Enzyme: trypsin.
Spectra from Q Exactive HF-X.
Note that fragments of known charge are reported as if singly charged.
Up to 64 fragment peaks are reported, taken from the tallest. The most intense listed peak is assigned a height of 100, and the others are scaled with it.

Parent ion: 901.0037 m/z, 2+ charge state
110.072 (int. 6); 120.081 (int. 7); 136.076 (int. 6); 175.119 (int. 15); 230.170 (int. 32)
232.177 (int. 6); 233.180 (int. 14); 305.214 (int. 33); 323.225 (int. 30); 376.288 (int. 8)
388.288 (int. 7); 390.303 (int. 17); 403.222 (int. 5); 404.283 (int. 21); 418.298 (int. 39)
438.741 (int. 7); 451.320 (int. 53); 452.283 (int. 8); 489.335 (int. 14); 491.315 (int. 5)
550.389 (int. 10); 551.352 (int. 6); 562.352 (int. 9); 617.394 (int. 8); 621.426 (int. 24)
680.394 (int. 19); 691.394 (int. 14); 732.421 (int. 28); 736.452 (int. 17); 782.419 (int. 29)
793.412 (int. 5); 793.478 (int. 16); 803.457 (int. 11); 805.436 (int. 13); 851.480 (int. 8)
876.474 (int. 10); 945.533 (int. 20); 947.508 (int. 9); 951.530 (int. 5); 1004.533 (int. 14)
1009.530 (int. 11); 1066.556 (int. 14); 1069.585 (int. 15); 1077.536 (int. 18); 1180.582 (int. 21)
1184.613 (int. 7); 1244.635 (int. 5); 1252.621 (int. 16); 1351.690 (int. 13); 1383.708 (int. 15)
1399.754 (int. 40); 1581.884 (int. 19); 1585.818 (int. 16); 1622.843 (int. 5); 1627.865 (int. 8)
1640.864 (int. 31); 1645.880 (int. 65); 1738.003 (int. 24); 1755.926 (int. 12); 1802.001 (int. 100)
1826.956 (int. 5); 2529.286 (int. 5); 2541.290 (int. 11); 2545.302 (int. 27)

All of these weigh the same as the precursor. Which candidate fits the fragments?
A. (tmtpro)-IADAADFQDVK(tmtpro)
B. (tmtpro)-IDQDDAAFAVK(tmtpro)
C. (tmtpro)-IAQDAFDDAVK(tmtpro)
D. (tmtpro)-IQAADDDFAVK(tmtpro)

Choose C, (tmtpro)-IAQDAFDDAVK(tmtpro).

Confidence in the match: 99%
Peak annotations: y1 at 451.32, y2 at 550.39, y3 at 621.43, y4 at 736.45, y5 at 851.48, y7 at 1069.59, y8 at 1184.61, y10 at 1383.71, b1 at 418.30, b2 at 489.34, b3 at 617.39, b4 at 732.42, b5 at 803.46, b8 at 1180.58, a1 at 390.30, Imm-F at 120.08, whole tag at 305.21